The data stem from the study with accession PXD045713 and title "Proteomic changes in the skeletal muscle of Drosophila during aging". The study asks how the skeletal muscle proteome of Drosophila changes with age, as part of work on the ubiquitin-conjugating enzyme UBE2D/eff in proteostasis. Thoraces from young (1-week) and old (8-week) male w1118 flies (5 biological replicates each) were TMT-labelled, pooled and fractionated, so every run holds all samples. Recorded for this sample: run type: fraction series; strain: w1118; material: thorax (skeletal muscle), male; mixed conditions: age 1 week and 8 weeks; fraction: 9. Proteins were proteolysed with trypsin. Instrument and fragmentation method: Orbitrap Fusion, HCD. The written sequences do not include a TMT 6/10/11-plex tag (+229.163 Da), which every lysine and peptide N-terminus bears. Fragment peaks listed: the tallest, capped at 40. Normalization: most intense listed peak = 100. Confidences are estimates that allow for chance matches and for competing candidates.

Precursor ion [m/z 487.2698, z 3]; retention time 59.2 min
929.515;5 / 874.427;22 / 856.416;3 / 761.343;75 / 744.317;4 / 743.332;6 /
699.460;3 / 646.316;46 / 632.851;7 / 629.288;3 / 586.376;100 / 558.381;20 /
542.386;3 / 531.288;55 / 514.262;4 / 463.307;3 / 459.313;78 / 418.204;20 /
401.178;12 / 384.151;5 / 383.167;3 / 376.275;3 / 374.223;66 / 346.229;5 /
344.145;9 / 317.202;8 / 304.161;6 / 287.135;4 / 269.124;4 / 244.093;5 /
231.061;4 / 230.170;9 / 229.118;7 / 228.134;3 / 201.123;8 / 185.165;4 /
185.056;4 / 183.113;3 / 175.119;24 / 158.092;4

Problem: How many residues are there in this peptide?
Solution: The peptide has 11 residues.

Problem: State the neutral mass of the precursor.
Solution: In daltons, 1458.788, from (m/z − 1.00728) × 3.

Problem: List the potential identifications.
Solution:
* SGIVIDDLNER (almost certain, 99%)

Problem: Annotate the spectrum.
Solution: 175.119: y1 | 304.161: y2 | 418.204: y3 | 531.288: y4 | 646.316: y5 | 761.343: y6 | 874.427: y7 | 317.202: b1 | 374.223: b2 | 586.376: b4 | 699.460: b5 | 929.515: b7 | 158.092: y1-NH3 | 287.135: y2-NH3 | 401.178: y3-NH3 | 514.262: y4-NH3 | 629.288: y5-NH3 | 743.332: y6-H2O | 744.317: y6-NH3 | 856.416: y7-H2O | 346.229: a2 | 459.313: a3 | 558.381: a4 | 201.123: internal-ID-CO | 228.134: internal-LN | 229.118: internal-ID | 231.061: internal-DD | 244.093: internal-NE | 344.145: internal-IDD | 230.170: intact tag

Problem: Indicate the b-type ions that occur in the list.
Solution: b1, b2, b4, b5 and b7.

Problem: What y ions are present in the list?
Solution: y1, y2, y3, y4, y5, y6 and y7.